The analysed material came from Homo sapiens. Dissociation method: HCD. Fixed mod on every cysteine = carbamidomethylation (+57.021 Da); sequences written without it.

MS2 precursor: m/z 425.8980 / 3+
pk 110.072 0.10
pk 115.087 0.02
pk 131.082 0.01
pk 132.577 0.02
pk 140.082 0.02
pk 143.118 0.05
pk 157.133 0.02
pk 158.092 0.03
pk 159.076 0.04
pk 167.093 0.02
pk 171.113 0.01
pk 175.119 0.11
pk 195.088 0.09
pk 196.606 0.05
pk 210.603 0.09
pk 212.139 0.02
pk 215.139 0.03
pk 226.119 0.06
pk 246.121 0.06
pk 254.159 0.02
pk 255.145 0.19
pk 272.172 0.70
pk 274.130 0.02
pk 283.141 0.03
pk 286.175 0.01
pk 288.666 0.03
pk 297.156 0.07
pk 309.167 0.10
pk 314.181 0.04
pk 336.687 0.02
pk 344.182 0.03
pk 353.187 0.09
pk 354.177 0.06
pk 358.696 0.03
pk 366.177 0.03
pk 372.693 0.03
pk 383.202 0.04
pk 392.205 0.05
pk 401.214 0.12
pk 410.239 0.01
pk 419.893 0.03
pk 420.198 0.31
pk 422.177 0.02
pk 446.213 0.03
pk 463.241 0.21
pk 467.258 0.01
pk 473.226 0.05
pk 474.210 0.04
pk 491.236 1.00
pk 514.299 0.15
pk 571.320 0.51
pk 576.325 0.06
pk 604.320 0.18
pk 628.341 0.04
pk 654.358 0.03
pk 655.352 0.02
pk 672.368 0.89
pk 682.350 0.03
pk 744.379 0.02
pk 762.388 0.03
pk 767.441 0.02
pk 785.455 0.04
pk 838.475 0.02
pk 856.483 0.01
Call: HGPQAITGLEPR
Probability correct: 0.99
Modifications: none | Formula: C55H90N18O17 | Theoretical neutral mass: 1274.6731 Da | Bond coverage: 9 of 11 | Species: Homo sapiens | Observed mass: 1274.672 Da
What each peak is:
110.072 → Imm-H
131.082 → int(TG-CO)
143.118 → int(GL-CO)
158.092 → y(1)-NH3
159.076 → int(TG)
167.093 → a(2)
171.113 → int(GL)
175.119 → y(1)
195.088 → b(2)
210.603 → b(4)++
215.139 → int(IT)
226.119 → int(PQ)
246.121 → b(5)++
254.159 → y(2)-H2O
255.145 → y(2)-NH3
272.172 → y(2)
274.130 → b(3)-H2O
283.141 → int(GPQ)
286.175 → int(AIT)
297.156 → int(PQA)
336.687 → y(6)++
344.182 → b(7)-H2O++
353.187 → b(7)++
354.177 → int(GPQA)
372.693 → b(8)-H2O++
383.202 → y(3)-H2O
392.205 → a(4)
401.214 → y(3)
410.239 → int(PQAI)
419.893 → precursor-H2O+++
420.198 → b(4)
463.241 → a(5)
473.226 → b(5)-H2O
474.210 → b(5)-NH3
491.236 → b(5)
514.299 → y(4)
571.320 → y(5)
576.325 → a(6)
604.320 → b(6)
654.358 → y(6)-H2O
672.368 → y(6)
744.379 → b(8)-H2O
762.388 → b(8)
767.441 → y(7)-H2O
785.455 → y(7)
838.475 → y(8)-H2O
856.483 → y(8)